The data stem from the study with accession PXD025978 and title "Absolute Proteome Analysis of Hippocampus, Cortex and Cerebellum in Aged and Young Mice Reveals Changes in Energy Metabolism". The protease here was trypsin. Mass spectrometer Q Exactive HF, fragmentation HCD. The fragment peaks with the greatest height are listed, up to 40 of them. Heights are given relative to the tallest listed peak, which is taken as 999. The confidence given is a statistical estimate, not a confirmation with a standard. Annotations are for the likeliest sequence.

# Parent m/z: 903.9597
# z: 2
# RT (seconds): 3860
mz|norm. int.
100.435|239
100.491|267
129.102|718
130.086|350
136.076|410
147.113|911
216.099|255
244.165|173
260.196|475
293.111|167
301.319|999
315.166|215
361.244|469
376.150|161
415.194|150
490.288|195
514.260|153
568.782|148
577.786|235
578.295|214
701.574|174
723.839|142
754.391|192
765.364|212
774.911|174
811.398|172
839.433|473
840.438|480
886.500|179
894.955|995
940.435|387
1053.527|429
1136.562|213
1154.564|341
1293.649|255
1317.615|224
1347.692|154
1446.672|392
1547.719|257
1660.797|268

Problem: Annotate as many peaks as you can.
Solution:
147.113	y1+ +K
260.196	y2+ +L
361.244	y3+ +T
490.288	y4+ +E
754.391	y6+ +TY
1293.649	y11+
774.911	y13++ +RV
839.433	y14++ +E
415.194	b3+ +EER
514.260	b4+ +V
811.398	b7+ +PAE
940.435	b8+ +E
1053.527	b9+ +I
1154.564	b10+ +T
577.786	b10++
1317.615	b11+ +Y
1446.672	b12+ +E
723.839	b12++
1547.719	b13+ +T
1660.797	b14+ +L
129.102	y1-H2O+
130.086	y1-NH3+
1136.562	b10-H2O+
568.782	b10-H2O++
765.364	b13-H2O++
894.955	parent-H2O++
293.111	YE internal
136.076	imm. Y

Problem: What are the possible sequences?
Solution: EERVPAEEITYETLK [0.99]

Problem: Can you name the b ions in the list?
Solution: b3, b4, b7, b8, b9, b10, b11, b12, b13 and b14.